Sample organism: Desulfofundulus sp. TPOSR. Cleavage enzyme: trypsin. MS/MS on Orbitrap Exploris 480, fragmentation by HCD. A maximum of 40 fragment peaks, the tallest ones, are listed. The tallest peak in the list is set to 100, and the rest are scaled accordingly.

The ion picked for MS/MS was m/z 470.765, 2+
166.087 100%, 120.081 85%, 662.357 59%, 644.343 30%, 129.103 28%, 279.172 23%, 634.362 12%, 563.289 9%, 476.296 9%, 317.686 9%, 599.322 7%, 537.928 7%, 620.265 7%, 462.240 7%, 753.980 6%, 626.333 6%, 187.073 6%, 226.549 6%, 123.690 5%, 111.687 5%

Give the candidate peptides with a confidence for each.
GEKFTVIF (prob. 0.99)

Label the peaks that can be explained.
120.081 [Imm-F] | 166.087 [y1] | 187.073 [b2] | 279.172 [y2] | 462.240 [b4] | 563.289 [b5] | 634.362 [a6] | 644.343 [b6-H2O] | 662.357 [b6]